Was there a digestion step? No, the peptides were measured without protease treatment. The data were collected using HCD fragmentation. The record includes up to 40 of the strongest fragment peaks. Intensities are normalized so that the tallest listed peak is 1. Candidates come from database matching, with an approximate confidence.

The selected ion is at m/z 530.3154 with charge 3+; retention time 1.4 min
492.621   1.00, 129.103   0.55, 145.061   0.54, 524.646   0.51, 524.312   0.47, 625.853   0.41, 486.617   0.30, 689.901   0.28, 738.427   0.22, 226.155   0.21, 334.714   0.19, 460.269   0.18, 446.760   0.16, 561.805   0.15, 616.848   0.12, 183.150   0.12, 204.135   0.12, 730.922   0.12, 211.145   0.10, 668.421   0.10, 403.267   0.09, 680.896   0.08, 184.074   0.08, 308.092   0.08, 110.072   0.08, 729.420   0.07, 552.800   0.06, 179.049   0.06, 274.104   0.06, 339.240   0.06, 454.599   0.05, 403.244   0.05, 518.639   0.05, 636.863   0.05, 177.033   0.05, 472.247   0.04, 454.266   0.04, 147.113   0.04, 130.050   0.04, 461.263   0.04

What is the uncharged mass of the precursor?
By the relation M = (m/z − 1.00728) × 3, M is 1587.924 Da.

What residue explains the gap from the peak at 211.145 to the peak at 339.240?
The gap is 128.095, which matches lysine (K), residue mass 128.095.

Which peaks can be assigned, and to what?
mz,ion
110.072,Imm-H
129.103,y_1-H2O
147.113,y_1
183.150,a_2
204.135,y_2
211.145,b_2
226.155,int. PK
334.714,y_6++
339.240,b_3
403.244,y_7++
403.267,y_4
446.760,y_8++
460.269,y_12+++
461.263,b_8++
492.621,y_13+++
524.312,p-H2O+++
524.646,p-H2O+++ iso1
552.800,y_10-H2O++
561.805,y_10++
616.848,y_11-H2O++
625.853,y_11++
668.421,y_6
680.896,y_12-H2O++
689.901,y_12++
729.420,y_13-H2O++
738.427,y_13++

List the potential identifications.
#1 LPKKTESHHKAKGK: 99%